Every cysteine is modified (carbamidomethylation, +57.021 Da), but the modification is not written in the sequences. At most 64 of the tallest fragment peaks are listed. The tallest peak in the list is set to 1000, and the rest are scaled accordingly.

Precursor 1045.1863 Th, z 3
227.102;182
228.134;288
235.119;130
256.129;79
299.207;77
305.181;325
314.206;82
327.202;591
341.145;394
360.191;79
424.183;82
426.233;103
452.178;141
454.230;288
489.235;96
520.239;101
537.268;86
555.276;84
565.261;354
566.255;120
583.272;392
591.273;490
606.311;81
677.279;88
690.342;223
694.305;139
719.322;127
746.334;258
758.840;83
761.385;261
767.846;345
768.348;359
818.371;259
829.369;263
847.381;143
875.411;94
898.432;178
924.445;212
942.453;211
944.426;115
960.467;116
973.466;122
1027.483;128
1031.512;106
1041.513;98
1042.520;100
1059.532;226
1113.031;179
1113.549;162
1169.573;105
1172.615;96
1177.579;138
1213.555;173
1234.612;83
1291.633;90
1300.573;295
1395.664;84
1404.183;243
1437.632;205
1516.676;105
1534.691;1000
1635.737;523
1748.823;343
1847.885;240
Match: VVQPENLEYTIVITPHSGEEHAVGNDTGK (99%)
Modifications: none | Elemental formula: C136H213N37O48 | Precursor mass error: +0.2 ppm | Bond coverage: 17 of 28 | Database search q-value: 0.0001 | Residues the ladder does not order: V1-Q3, P4-L7, T10-I11, G18-E19, G24-D26, T27-K29
What each peak is: 227.102 (int. PE), 228.134 (int. VQ), 235.119 (int. PH), 299.207 (a3), 305.181 (y3), 314.206 (int. TIV), 327.202 (b3), 341.145 (int. PEN), 454.230 (int. VQPE), 520.239 (int. NLEY), 583.272 (int. PENLE), 591.273 (y6), 690.342 (y7), 719.322 (y14^2), 746.334 (int. PENLEY), 758.840 (y15-18^2), 761.385 (y8), 767.846 (y15^2), 768.348 (y15^2 13C), 818.371 (y16^2), 898.432 (y9), 924.445 (y18^2), 1027.483 (y10), 1031.512 (y20^2), 1113.031 (y21^2), 1177.579 (y22^2), 1213.555 (y12), 1291.633 (b24-18^2), 1300.573 (y13), 1395.664 (y26-17^2), 1404.183 (y26^2), 1437.632 (y14), 1516.676 (y15-18), 1534.691 (y15), 1635.737 (y16), 1748.823 (y17), 1847.885 (y18)

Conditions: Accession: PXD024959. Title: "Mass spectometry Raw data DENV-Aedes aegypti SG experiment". Species listed for the study: Aedes aegypti and Dengue virus. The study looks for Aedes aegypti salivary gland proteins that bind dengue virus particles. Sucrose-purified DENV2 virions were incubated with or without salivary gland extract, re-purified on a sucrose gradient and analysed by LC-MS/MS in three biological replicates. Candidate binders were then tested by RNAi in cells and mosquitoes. The protease here was trypsin.